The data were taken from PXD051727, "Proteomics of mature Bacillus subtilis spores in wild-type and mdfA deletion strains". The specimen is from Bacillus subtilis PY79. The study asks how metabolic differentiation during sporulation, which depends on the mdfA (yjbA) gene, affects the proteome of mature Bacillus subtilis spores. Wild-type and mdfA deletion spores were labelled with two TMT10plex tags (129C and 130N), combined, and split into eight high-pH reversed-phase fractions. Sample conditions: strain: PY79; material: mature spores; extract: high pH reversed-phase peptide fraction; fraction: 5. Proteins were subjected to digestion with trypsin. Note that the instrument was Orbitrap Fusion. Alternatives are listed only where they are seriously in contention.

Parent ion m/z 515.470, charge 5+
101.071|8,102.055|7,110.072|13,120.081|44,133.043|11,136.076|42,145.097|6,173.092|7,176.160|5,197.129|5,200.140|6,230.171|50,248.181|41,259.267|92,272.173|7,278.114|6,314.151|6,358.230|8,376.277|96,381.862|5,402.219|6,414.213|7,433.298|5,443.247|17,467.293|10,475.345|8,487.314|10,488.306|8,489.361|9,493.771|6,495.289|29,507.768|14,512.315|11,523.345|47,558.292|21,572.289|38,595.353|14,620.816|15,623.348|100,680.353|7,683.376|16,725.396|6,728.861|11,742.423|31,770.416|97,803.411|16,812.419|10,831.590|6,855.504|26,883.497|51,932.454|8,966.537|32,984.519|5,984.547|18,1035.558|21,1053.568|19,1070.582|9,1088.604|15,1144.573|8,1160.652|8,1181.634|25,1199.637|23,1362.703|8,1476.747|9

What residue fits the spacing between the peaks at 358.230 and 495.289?
Gap: 137.059 | Match: histidine (H) | Residue mass: 137.059

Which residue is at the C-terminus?
That is lysine (K).

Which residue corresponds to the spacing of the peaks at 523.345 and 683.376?
With a residue mass of 160.031, cysteine (C) with carbamidomethylation matches the gap of 160.031.

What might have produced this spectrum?
[TMT6plex]-QHQFITSQYNITAEC[Carbamidomethyl]FK[TMT6plex]
Confidence in the match: very high, 99%
Also possible: none close

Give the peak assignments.
b3: 623.348
b4: 770.416
y1: 376.277
b5: 883.497
intact tag: 230.171
y2: 523.345
immonium F: 120.081
immonium Y: 136.076
b6-H2O: 966.537
a4: 742.423
b2: 495.289
a5: 855.504
b8-H2O: 1181.634
b8: 1199.637
b7-H2O: 1053.568
b6: 984.547
y3: 683.376
a3: 595.353
immonium H: 110.072
immonium C(cam): 133.043
a2: 467.293
y4: 812.419
b10: 1476.747
b1: 358.230
b9: 1362.703
immonium Q: 101.071
int. TA: 173.092
immonium E: 102.055
int. TA-CO: 145.097
int. YN: 278.114

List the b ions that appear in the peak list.
b1, b2, b3, b4, b5, b6, b8, b9 and b10.